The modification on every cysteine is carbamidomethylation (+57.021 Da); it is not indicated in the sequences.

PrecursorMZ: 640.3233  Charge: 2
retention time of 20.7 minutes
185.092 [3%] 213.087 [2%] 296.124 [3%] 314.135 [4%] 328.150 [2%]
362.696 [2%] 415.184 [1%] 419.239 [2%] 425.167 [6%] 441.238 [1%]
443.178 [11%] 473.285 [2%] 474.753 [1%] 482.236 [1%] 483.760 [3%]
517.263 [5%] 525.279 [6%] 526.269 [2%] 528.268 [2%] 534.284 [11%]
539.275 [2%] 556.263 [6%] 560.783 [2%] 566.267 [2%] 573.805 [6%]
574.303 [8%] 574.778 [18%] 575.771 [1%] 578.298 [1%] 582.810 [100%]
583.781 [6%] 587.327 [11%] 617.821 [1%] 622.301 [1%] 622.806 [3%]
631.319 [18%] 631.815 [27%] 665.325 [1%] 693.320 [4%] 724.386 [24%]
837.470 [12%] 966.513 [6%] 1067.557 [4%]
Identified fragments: 582.810 = y10^2+ | 631.815 = precursor-NH3^2+ | 724.386 = y6 | 631.319 = precursor-H2O^2+ | 574.778 = b10^2+ | 837.470 = y7 | 587.327 = y5 | 534.284 = y9^2+ | 443.178 = b4 | 574.303 = y10-NH3^2+ | 556.263 = b5 | 525.279 = y9-H2O^2+ | 573.805 = y10-H2O^2+ | 425.167 = b4-H2O | 966.513 = y8 | 314.135 = b3 | 693.320 = b6 | 1067.557 = y9 | 483.760 = y8^2+ | 296.124 = b3-H2O | 185.092 = a2 | 213.087 = b2 | 473.285 = y4 | 419.239 = y7^2+ | 528.268 = a5 | 362.696 = y6^2+ | 566.267 = b10-NH3^2+ | 328.150 = int(PTE) | 482.236 = b8^2+ | 441.238 = int(PTEI) | 474.753 = y8-H2O^2+ | 578.298 = int(PTEIH) | 665.325 = a6 | 415.184 = a4
Candidate sequences:
1) DPTEIHNRGQL [almost certain, 99%]
Modifications: none
Monoisotopic mass: 1278.6317 Da
Precursor mass error: +0.3 ppm
Intensity explained: 93%
Backbone bonds with an ion: 9 of 10
Precursor neutral mass: 1278.632 Da

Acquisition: Experimental condition: run type: standard. Note that fragmentation was by HCD. Origin: chemical peptide synthesis.